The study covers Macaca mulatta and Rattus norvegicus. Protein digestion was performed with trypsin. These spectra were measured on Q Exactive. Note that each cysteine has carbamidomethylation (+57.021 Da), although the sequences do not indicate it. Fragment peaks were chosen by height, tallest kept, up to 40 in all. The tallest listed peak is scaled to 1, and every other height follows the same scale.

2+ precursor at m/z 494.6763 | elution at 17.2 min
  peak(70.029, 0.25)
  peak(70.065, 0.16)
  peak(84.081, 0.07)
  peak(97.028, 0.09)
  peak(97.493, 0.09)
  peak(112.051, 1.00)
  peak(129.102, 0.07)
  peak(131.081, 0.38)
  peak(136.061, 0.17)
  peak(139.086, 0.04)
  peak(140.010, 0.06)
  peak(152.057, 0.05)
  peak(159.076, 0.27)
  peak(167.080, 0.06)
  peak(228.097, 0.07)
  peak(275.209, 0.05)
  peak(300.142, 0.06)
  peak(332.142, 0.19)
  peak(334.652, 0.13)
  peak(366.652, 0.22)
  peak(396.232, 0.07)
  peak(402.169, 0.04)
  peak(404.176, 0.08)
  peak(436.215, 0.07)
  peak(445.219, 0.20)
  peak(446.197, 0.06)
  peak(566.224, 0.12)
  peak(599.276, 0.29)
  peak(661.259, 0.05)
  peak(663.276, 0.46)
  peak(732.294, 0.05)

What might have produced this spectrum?
SAS(+79.97)PERM(+15.99)D (very high)

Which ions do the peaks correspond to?
70.07 Imm-P, 131.08 a2, 159.08 b2, 228.10 b3-98, 300.14 y5-64^2, 332.14 y5^2, 366.65 y6-98^2, 402.17 y7-98^2, 566.22 y4, 599.28 y5-64, 663.28 y5, 732.29 y6-98

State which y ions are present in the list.
y4 and y5.

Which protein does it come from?
Serine/arginine-rich splicing factor 7 (SRSF7, F7GQT1, Macaca mulatta), residues 322 to 329 (shared; other genes: 2).

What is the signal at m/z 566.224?
The peak at m/z 566.224 comes from y4, that is, the last 4 residues (ERMD), charge 1+.

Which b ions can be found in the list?
b2.